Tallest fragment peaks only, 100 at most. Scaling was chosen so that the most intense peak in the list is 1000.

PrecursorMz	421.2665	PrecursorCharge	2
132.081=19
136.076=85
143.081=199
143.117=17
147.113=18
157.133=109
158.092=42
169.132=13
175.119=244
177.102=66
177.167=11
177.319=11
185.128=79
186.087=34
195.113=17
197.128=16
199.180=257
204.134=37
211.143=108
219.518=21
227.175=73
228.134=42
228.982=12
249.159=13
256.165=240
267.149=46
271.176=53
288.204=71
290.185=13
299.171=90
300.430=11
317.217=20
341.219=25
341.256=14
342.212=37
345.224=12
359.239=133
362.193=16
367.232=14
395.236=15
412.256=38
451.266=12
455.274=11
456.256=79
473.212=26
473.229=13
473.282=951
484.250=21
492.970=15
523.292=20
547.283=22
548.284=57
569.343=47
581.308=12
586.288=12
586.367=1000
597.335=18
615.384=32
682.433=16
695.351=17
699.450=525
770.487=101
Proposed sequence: AALLNAIR
Estimated probability: 99%
Theoretical neutral mass: 840.5181 Da
Precursor mass error: +0.4 ppm
Bonds covered: 7 of 7
Species: Mus musculus
Observed mass: 840.518 Da
Residues the ladder does not order: none
Fragment annotation: b_2 at 143.08, AL-CO internal at 157.13, y_1-NH3 at 158.09, y_1 at 175.12, AL internal at 185.13, NA internal at 186.09, LL-CO internal at 199.18, LL internal at 227.18, LN internal at 228.13, b_3 at 256.17, y_2-NH3 at 271.18, y_2 at 288.20, LNA internal at 299.17, LLN internal at 341.22, y_3-NH3 at 342.21, y_3 at 359.24, precursor-H2O²⁺ at 412.26, y_4-H2O at 455.27, y_4-NH3 at 456.26, y_4 at 473.28, y_5-NH3 at 569.34, y_5 at 586.37, y_6 at 699.45, y_7 at 770.49

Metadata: organism=Mus musculus. The peptides come from proteins digested with trypsin. Acquisition: HCD on Q Exactive.